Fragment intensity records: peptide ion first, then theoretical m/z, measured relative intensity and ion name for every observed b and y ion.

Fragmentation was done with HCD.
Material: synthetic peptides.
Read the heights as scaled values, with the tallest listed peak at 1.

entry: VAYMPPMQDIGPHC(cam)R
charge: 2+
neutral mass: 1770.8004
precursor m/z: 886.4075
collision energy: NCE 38
#mz  rel. int.  ion
1307.598  0.850  y11
1210.546  0.490  y10
1113.493  0.230  y9
982.452  0.190  y8
854.394  0.430  y7
739.367  1.000  y6
654.303  0.780  y11 2+
626.283  0.440  y5
605.776  0.220  y10 2+
569.261  0.480  y4
334.176  0.580  b3
175.119  0.330  y1
171.113  0.430  b2

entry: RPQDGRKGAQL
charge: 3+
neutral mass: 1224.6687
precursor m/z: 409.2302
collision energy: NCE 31
#mz  rel. int.  ion
547.794  0.590  b10 2+
535.291  0.050  y10 2+
497.247  1.000  b4
483.765  0.510  b9 2+
448.246  0.210  b8 2+
419.736  0.070  b7 2+
388.219  0.240  y4
382.220  0.090  b3
365.222  0.120  y7 2+
355.688  0.160  b6 2+
260.160  0.030  y2
258.661  0.030  y5 2+
254.161  0.480  b2
191.614  0.040  b3 2+
132.102  0.320  y1

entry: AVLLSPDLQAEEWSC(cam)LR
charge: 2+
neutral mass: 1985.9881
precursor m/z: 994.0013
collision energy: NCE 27
#mz  rel. int.  ion
1816.890  0.020  y15
1703.806  0.070  y14
1590.722  0.440  y13
1503.690  1.000  y12
1406.637  0.060  y11
1291.610  0.110  y10
1178.526  0.180  y9
1137.615  0.010  b11
1050.467  0.260  y8
979.430  0.150  y7
937.535  0.030  b9
908.949  0.040  y15 2+
852.406  0.050  y14 2+
850.388  0.130  y6
809.477  0.020  b8
795.865  0.230  y13 2+
752.348  0.470  y12 2+
721.345  0.140  y5
696.393  0.020  b7
535.266  0.150  y4
484.313  0.260  b5
448.234  0.070  y3
397.281  0.220  b4
288.203  0.030  y2
284.197  0.880  b3
175.119  0.050  y1
171.113  0.270  b2

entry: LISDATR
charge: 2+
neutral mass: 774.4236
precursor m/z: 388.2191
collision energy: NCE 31
#mz  rel. int.  ion
662.347  0.160  y6
549.263  1.000  y5
462.231  0.080  y4
347.204  0.360  y3
276.167  0.030  y2
227.175  0.070  b2
175.119  0.220  y1

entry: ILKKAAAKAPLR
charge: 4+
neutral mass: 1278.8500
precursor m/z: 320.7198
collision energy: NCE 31
#mz  rel. int.  ion
925.594  0.020  y9
797.499  0.160  y8
726.462  0.120  y7
696.477  0.010  b7
655.425  0.110  y6
584.388  0.160  y5
527.348  0.190  y10 2+
463.301  0.300  y9 2+
456.293  0.580  y4
399.253  0.140  y8 2+
389.596  0.080  y11 3+
385.256  1.000  y3
363.735  0.080  y7 2+
351.901  0.030  y10 3+
292.698  0.060  y5 2+
288.203  0.260  y2
242.186  0.060  b4 2+
228.650  0.030  y4 2+
227.175  0.020  b2
193.132  0.340  y3 2+
175.119  0.340  y1

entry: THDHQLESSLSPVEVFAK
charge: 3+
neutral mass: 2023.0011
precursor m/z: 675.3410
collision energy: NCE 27
#mz  rel. int.  ion
1292.673  0.040  y12
1235.565  0.060  b11
1163.631  0.130  y11
1148.533  0.070  b10
1076.599  0.080  y10
1035.449  0.090  b9
989.567  0.110  y9
948.417  0.050  b8
939.455  0.010  b17 2+
893.455  0.020  y16 2+
876.483  0.770  y8
861.385  0.150  b7
830.402  0.020  b15 2+
789.451  1.000  y7
780.868  0.030  b14 2+
732.342  0.090  b6
692.398  0.080  y6
666.813  0.080  b12 2+
619.258  0.150  b5
618.286  0.400  b11 2+
593.329  0.120  y5
574.770  0.140  b10 2+
518.228  0.360  b9 2+
491.200  0.060  b4
474.712  0.240  b8 2+
464.287  0.070  y4
438.745  0.250  y8 2+
431.196  0.440  b7 2+
395.229  0.520  y7 2+
366.675  0.150  b6 2+
365.218  0.100  y3
354.141  0.020  b3
310.133  0.120  b5 2+
239.114  0.050  b2
218.150  0.030  y2
147.113  0.060  y1

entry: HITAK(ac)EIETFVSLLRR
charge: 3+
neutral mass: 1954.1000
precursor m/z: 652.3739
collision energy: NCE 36
#mz  rel. int.  ion
1120.647  0.010  y9
991.605  0.020  y8
909.528  0.270  y15 2+
852.986  1.000  y14 2+
835.467  0.020  b7
802.462  0.150  y13 2+
766.943  0.070  y12 2+
722.383  0.040  b6
681.891  0.060  y11 2+
617.369  0.090  y10 2+
496.306  0.050  y8 2+
251.150  0.220  b2
175.119  0.120  y1

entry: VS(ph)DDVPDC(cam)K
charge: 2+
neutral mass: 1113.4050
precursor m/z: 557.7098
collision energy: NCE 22
#mz  rel. int.  ion
1015.344  0.140  y8
848.345  0.130  y7
808.276  0.020  b7
733.319  0.060  y6
618.292  0.110  y5
596.196  0.180  b5
519.223  1.000  y4
497.128  0.080  b4
422.170  0.030  y3
382.101  0.020  b3
307.143  0.300  y2
267.074  0.070  b2
147.113  0.030  y1

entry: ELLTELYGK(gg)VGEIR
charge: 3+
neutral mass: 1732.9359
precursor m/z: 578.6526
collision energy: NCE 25
#mz  rel. int.  ion
1148.642  0.070  y9
1035.558  0.150  y8
872.495  0.230  y7
815.473  0.050  y6
746.412  0.580  y12 2+
699.392  0.040  b6
689.870  1.000  y11 2+
639.346  0.400  y10 2+
630.845  0.080  b10 2+
574.825  0.370  y9 2+
573.336  0.400  y5
518.283  0.310  y8 2+
474.267  0.570  y4
457.266  0.050  b4
436.751  0.290  y7 2+
417.246  0.060  y3
408.240  0.050  y6 2+
356.218  0.040  b3
288.203  0.110  y2
287.171  0.040  y5 2+
243.134  0.200  b2
175.119  0.050  y1

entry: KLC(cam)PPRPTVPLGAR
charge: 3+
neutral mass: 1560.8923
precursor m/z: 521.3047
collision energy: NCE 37
#mz  rel. int.  ion
810.483  0.210  y8
717.406  0.730  y13 2+
713.430  0.010  y7
660.864  1.000  y12 2+
612.383  0.020  y6
580.849  0.770  y11 2+
532.322  0.090  y10 2+
525.300  0.010  b9 2+
513.314  0.140  y5
483.796  0.030  y9 2+
416.262  0.030  y4
402.217  0.030  b3
303.178  0.030  y3
257.161  0.030  y5 2+
242.186  0.030  b2
175.119  0.150  y1

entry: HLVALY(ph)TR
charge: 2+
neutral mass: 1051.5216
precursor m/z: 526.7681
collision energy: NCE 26
#mz  rel. int.  ion
915.470  0.270  y7
802.386  1.000  y6
703.317  0.360  y5
632.280  0.080  y4
534.340  0.030  b5
519.196  0.050  y3
421.256  0.030  b4
350.219  0.150  b3
251.150  0.680  b2
175.119  0.040  y1

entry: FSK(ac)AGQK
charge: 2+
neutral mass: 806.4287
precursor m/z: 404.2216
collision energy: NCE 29
#mz  rel. int.  ion
660.367  1.000  y6
573.336  0.490  y5
476.250  0.030  b4
405.213  0.050  b3
403.230  0.460  y4
332.193  0.220  y3
330.687  0.060  y6 2+
287.171  0.060  y5 2+
275.171  0.030  y2
235.108  0.150  b2
147.113  0.180  y1